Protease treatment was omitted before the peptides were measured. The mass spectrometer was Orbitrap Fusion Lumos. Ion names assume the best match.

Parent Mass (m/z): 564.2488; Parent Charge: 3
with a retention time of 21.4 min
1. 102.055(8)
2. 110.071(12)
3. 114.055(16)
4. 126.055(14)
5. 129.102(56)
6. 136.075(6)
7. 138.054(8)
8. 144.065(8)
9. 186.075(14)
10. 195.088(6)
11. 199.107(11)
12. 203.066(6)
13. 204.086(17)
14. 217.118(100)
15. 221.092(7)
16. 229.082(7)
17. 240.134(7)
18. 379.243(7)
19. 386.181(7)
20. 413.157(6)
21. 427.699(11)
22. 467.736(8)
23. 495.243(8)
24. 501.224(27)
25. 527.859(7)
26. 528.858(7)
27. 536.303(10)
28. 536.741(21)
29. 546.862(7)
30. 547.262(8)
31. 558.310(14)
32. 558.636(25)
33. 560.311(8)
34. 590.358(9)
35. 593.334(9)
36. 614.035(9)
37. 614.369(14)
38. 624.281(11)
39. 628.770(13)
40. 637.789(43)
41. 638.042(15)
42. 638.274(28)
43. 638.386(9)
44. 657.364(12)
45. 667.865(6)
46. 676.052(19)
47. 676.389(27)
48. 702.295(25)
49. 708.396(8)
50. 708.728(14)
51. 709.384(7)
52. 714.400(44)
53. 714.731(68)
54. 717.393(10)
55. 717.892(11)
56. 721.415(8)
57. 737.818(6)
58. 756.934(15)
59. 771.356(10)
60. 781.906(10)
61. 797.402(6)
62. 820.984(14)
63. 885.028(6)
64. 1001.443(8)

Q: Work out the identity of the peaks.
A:
ion	m/z
y2	217.118
b8^2	501.224
b12^2	702.295
b9^2	536.741
b11-H2O^2	628.770
imm. H	110.071
y2-H2O	199.107
b5	624.281
b7-H2O^2	427.699
b6	771.356
b4	495.243
y1-H2O	102.055
b8	1001.443
b6^2	386.181
b13^2	737.818

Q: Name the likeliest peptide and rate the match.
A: RNSHEFTEASDEAPT
Conf.: 0.99